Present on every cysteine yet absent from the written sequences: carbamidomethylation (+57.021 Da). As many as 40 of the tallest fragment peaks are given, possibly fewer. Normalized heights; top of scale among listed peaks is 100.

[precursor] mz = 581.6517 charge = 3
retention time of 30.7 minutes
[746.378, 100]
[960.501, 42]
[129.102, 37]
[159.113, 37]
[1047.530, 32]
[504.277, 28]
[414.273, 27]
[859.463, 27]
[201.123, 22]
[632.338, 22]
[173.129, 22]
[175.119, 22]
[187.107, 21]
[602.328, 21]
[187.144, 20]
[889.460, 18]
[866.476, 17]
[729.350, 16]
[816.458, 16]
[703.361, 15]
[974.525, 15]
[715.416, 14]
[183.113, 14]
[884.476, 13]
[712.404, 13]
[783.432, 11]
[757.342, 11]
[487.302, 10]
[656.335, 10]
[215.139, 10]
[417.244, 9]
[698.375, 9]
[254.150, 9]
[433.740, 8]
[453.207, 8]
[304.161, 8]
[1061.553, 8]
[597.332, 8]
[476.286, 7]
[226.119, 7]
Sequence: SVKVPGSGATINQSLER, probability 99%
Modified residues: none; Precursor mass error: +0.6 ppm; Matched intensity: 69%; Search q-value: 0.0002; Taxon: Frankia alni; Neutral mass: 1741.933 Da; Residues whose order the peaks leave open: S1-V2, K3-V4, P5-G8
Peaks accounted for:
159.113 a2
173.129 int(SL-28)
175.119 y1
183.113 int(SL-18)
187.107 b2
187.144 int(TI-28)
201.123 int(SL)
215.139 int(TI)
254.150 int(VPG)
304.161 y2
414.273 b4
417.244 y3
433.740 b10-18^2+
504.277 y4
632.338 y5
656.335 y13-18^2+
712.404 b8
729.350 y6-17
746.378 y6
783.432 b9
859.463 y7
866.476 b10-18
884.476 b10
960.501 y8

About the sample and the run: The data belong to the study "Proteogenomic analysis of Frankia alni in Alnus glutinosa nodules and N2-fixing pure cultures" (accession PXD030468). The specimen is from Frankia alni. Pellets lysed in LDS buffer with bead-beating, short SDS-PAGE, single-band in-gel reduction, iodoacetamide alkylation and trypsin digestion. NanoLC C18 60 min gradient on a Q Exactive HF, Top20 data-dependent acquisition, spectral counting. Experimental condition: strain: ACN14a. Digestion was done with trypsin. MS used: Q Exactive HF.